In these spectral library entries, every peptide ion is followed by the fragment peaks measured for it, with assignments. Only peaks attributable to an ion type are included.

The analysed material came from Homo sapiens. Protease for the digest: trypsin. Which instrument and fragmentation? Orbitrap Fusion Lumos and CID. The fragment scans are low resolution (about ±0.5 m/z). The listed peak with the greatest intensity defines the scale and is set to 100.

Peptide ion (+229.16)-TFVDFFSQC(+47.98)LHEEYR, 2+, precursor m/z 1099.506
338.27 (10) "y2"
467.35 (15) "y3"
478.32 (7) "b2"
577.33 (10) "b3"
596.31 (24) "y4"
692.42 (48) "b4"
693.50 (6) "b4 M+1"
733.33 (100) "y5"
734.28 (10) "y5 M+1"
839.51 (34) "b5"
840.56 (4) "b5 M+1"
846.41 (30) "y6"
847.51 (8) "y6 M+1"
986.51 (35) "b6"
987.52 (4) "b6 M+1"
997.32 (20) "y7"
1090.60 (4) "p-18^2"
1183.63 (18) "b8-18"
1201.56 (33) "b8"
1202.47 (5) "b8 M+1"
1212.44 (36) "y9"
1352.66 (8) "b9"
1359.47 (17) "y10"
1465.75 (5) "b10"
1506.56 (25) "y11"
1507.56 (10) "y11 M+1"
1602.77 (13) "b11"
1621.61 (13) "y12"
1622.81 (5) "y12 M+1"
1720.80 (7) "y13"
1731.80 (22) "b12"
1860.82 (5) "b13"
1867.83 (6) "y14"
ID confidence: probable, 90%

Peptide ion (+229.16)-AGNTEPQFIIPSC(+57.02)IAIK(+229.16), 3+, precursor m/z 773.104
376.31 (18) "y1"
377.28 (6) "y1 M+1"
489.39 (24) "y2"
490.38 (4) "y2 M+1"
509.24 (46) "y7^2"
538.02 (50) "b8^2"
560.49 (21) "y3"
561.52 (5) "y3 M+1"
565.79 (10) "y8^2"
594.49 (100) "b9^2"
651.05 (83) "b10^2"
673.49 (4) "y4"
702.30 (13) "b5"
833.68 (8) "y5"
915.32 (17) "b15^2 or y14-17^2"
927.41 (6) "b7"
971.81 (30) "b16^2"
999.63 (5) "y7-18"
1017.63 (82) "y7"
1018.62 (40) "y7 M+1"
1074.51 (9) "b8"
1075.48 (3) "b8 M+1"
1130.78 (6) "y8"
1131.62 (4) "y8 M+1"
1187.62 (11) "b9"
1300.71 (40) "b10"
1301.73 (26) "b10 M+1"
ID confidence: secure, 99%

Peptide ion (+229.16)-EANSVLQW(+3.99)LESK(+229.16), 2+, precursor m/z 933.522
359.28 (19) "b1"
376.33 (28) "y1"
430.24 (13) "b2"
463.32 (43) "y2"
544.29 (27) "b3"
592.37 (34) "y3"
613.33 (19) "b4-18"
631.40 (43) "b4"
702.40 (23) "a5"
705.49 (30) "y4"
712.49 (26) "b5-18"
713.55 (12) "b5-18 M+1"
730.40 (67) "b5"
843.50 (67) "b6"
878.46 (47) "y5-17"
895.53 (70) "y5"
896.56 (13) "y5 M+1"
924.81 (68) "p-18^2"
953.51 (12) "b7-18"
971.55 (49) "b7"
1005.57 (18) "y6-18"
1006.58 (22) "y6-17"
1023.59 (55) "y6"
1119.64 (14) "y7-17"
1136.65 (100) "y7"
1161.64 (40) "b8"
1235.74 (24) "y8"
1274.63 (33) "b9"
1322.70 (26) "y9"
1403.76 (49) "b10"
1436.75 (27) "y10"
1490.70 (19) "b11"
1507.83 (27) "y11"
1508.77 (13) "y11 M+1"
ID confidence: probable, 90%